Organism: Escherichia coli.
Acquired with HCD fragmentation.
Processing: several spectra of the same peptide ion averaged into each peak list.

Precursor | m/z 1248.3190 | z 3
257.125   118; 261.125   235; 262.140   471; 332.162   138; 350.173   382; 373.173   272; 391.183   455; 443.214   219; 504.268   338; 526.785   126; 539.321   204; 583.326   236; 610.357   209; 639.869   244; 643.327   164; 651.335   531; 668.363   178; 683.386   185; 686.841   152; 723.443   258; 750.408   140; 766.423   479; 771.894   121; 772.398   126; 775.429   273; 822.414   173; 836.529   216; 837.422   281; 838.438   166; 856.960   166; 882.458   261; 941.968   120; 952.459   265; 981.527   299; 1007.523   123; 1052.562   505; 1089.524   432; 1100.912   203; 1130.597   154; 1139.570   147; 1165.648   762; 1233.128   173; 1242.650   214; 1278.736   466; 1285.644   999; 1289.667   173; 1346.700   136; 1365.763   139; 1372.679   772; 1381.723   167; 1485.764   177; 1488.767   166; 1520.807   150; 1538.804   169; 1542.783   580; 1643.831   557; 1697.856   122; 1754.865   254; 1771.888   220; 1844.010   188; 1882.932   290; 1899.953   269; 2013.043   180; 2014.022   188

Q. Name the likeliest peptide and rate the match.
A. VLDDPKVDVAIISTTYIQQTGLSPVHDSVFIEDK
How sure: near certain
Could also be: n/a

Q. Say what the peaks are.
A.
m/z 262.140: y2
m/z 391.183: y3
m/z 504.268: y4
m/z 651.335: y5
m/z 750.408: y6
m/z 952.459: y8
m/z 1089.524: y9
m/z 1285.644: y11
m/z 643.327: y11 2+
m/z 1372.679: y12
m/z 686.841: y12 2+
m/z 1485.764: y13
m/z 1542.783: y14
m/z 771.894: y14 2+
m/z 1643.831: y15
m/z 822.414: y15 2+
m/z 1771.888: y16
m/z 1899.953: y17
m/z 2013.043: y18
m/z 1289.667: y23 2+
m/z 1381.723: y25 2+
m/z 1488.767: y27 2+
m/z 443.214: b4
m/z 668.363: b6
m/z 882.458: b8
m/z 981.527: b9
m/z 1052.562: b10
m/z 526.785: b10 2+
m/z 1165.648: b11
m/z 583.326: b11 2+
m/z 1278.736: b12
m/z 639.869: b12 2+
m/z 1365.763: b13
m/z 683.386: b13 2+
m/z 1844.010: b17
m/z 373.173: y3-H2O
m/z 1754.865: y16-NH3
m/z 1882.932: y17-NH3
m/z 941.968: y17-NH3 2+
m/z 775.429: b15-H2O 2+
m/z 856.960: b16-H2O 2+
m/z 1242.650: parent-NH3 3+
m/z 257.125: internal QQ
m/z 539.321: internal PKVDV
m/z 610.357: internal PKVDVA
m/z 772.398: y14 2+ M+1
m/z 2014.022: y18 M+1

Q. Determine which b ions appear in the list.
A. b4, b6, b8, b9, b10, b11, b12, b13 and b17.

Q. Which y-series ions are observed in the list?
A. y2, y3, y4, y5, y6, y8, y9, y11, y12, y13, y14, y15, y16, y17, y18, y23, y25 and y27.